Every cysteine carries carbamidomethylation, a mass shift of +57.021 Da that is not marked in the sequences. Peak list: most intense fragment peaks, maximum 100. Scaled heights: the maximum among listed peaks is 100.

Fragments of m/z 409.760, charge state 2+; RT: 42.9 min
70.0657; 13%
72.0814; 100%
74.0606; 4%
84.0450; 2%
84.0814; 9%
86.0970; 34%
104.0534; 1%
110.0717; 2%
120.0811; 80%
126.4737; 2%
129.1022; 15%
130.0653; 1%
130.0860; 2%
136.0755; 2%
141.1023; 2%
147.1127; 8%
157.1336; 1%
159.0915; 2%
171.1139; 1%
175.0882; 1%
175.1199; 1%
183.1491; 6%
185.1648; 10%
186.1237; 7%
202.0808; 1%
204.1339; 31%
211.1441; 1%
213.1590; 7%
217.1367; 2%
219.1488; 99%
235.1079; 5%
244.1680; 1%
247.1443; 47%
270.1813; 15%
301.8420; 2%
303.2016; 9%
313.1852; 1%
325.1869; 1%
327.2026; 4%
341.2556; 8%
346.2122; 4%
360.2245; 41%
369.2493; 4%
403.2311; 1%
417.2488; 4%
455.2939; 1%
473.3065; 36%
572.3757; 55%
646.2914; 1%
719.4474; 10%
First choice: VFVIGVGK
Reliability: 0.99
Theoretical neutral mass: 817.5062 Da | Cleavages seen: 7 of 7 | Species: Sordaria macrospora | Observed mass: 817.505 Da
Interpreted peaks: 72.0814 (immonium V); 219.1488 (a2); 120.0811 (immonium F); 572.3757 (y6); 247.1443 (b2); 360.2245 (y4); 473.3065 (y5); 86.0970 (immonium L/I); 204.1339 (y2); 129.1022 (y1-H2O); 270.1813 (internal VIG); 185.1648 (internal VI-CO); 719.4474 (y7); 303.2016 (y3); 84.0814 (immonium K-NH3); 147.1127 (y1); 213.1590 (internal VI); 186.1237 (y2-H2O); 346.2122 (b3); 369.2493 (internal VIGV); 417.2488 (internal FVIG); 327.2026 (internal IGVG); 130.0860 (y1-NH3); 171.1139 (internal IG)

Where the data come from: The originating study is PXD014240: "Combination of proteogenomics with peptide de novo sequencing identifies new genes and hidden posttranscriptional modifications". The analysed material came from Sordaria macrospora. Recorded for this sample: strain: R19027 (wild type); genotype: wild type; genome: PRJNA391581; material: mycelium; time: 7 days; medium: BMM liquid medium; method: trypsin digestion, pH 8. Digestion: trypsin.